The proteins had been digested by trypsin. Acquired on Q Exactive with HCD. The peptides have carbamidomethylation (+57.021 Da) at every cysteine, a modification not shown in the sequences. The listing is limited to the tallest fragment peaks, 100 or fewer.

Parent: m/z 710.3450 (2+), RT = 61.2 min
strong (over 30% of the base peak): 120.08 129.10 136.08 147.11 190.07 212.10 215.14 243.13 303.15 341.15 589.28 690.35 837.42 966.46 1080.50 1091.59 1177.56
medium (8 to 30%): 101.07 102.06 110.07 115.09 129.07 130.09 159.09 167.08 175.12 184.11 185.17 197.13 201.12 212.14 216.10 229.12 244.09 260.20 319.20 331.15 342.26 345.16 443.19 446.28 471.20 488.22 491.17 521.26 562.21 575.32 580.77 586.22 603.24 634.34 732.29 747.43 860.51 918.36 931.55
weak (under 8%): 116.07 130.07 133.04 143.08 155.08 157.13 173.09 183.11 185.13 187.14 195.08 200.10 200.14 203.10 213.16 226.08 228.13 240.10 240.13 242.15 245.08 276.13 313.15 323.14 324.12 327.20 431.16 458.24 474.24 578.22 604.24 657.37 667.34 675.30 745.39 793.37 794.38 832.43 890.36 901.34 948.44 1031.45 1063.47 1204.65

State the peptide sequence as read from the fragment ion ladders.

A precursor at m/z 710.3450 with charge 2+ means a neutral mass of 1418.675 Da.

y series | from C-terminus | start H2O + H+ (19.018):
y1 147.11: +128.09 = K
y2 260.20: +113.09 = L/I
y3 446.28: +186.08 = W
y4 575.32: +129.04 = E
y5 690.35: +115.03 = D
y6 837.42: +147.07 = F
y7 966.46: +129.04 = E
y8 1080.50: +114.04 = N
y9 1177.56: +97.06 = P
From the last y ion up to MH+: 242.12 = possibly E + L/I, or K + N (order not shown)

Reading, N- to C-terminus: [242.12 Da]PNEFDEWLK (unresolved stretches are given as masses). Mass does not tell L from I, so L stands for either.

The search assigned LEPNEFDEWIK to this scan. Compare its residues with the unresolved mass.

LE accounts for the 242.12 gap (calc. 242.127).
The whole peptide comes to 1418.672 Da, against 1418.675 measured.

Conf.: 99%
Peak assignments:
147.11 → y1 +K
260.20 → y2 +I
446.28 → y3 +W
575.32 → y4 +E
690.35 → y5 +D
837.42 → y6 +F
966.46 → y7 +E
1080.50 → y8 +N
1177.56 → y9 +P
589.28 → y9^2
243.13 → b2 +LE
129.10 → y1-18
130.09 → y1-17
948.44 → y7-18
1063.47 → y8-17
580.77 → y9-17^2
215.14 → a2
184.11 → int PN-28
212.10 → int PN
216.10 → int NE-28
226.08 → int NE-18
244.09 → int NE
245.08 → int DE
323.14 → int EPN-18
341.15 → int EPN
431.16 → int DEW
578.22 → int FDEW
603.24 → int PNEFD
732.29 → int PNEFDE
102.06 → imm. E
120.08 → imm. F
159.09 → imm. W